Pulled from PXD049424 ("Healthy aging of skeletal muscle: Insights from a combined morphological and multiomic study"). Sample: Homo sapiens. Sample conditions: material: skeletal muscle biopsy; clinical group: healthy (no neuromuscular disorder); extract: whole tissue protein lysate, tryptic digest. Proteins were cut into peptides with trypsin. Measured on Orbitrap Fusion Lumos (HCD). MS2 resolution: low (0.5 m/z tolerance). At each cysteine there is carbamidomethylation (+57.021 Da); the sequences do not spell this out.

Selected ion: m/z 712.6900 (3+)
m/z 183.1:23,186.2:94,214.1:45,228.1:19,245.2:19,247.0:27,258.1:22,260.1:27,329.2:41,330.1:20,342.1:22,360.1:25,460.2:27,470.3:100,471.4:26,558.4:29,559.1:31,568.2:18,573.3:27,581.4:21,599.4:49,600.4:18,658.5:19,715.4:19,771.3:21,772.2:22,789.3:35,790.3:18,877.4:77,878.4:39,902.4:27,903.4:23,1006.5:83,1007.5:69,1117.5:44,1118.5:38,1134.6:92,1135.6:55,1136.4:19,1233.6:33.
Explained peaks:
m/z 260.1: y2
m/z 470.3: y4
m/z 599.4: y5
m/z 877.4: y7
m/z 1006.5: y8
m/z 1134.6: y9
m/z 568.2: y9^2
m/z 1233.6: y10
m/z 214.1: b2
m/z 329.2: b3
m/z 460.2: b4
m/z 573.3: b5
m/z 789.3: b7
m/z 902.4: b8
m/z 581.4: y5-H2O
m/z 771.3: b7-H2O
m/z 772.2: b7-NH3
m/z 186.2: a2
m/z 471.4: y4+i
m/z 600.4: y5+i
m/z 790.3: b7+i
m/z 878.4: y7+i
m/z 1135.6: y9+i
Best match: NVDMLSELVQEYDEPILK selected as M+1 [0.85]
Intensity explained: 68%
Protein: Nucleosome assembly protein 1-like 4 (NAP1L4, Q99733)
Residues: 169-186
Taxon: Homo sapiens
Precursor neutral mass: 2135.048 Da (M+1 peak)
Stretches of unproven order: N1-V2, S6-E7, Y12-D13, P15-I16, L17-K18